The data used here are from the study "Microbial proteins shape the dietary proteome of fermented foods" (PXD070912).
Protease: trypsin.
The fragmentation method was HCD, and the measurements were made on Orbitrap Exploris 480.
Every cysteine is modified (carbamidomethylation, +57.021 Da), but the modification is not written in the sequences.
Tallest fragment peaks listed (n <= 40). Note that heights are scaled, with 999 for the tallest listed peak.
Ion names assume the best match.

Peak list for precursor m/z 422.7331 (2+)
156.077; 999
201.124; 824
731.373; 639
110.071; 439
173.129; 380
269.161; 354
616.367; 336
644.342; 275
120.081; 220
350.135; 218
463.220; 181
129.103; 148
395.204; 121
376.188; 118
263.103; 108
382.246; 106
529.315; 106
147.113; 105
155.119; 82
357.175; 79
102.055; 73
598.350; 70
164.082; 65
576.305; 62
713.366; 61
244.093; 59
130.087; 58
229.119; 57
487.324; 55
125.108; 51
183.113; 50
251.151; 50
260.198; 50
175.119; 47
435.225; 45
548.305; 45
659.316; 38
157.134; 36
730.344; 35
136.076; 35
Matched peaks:
  110.071 immonium H
  120.081 immonium F
  156.077 y1
  173.129 a2
  183.113 b2-H2O
  201.124 b2
  251.151 y2-H2O
  263.103 int(DF)
  269.161 y2
  350.135 int(SDF)
  376.188 int(DFL)
  382.246 y3
  435.225 a4
  463.220 b4
  529.315 y4
  548.305 a5
  576.305 b5
  644.342 y5
  713.366 y6-H2O
  731.373 y6
Rank 1: LSDFLLH, firm, 98%
Calculated monoisotopic mass: 843.4491 Da
Precursor neutral mass: 843.452 Da
Order not shown by the fragments: none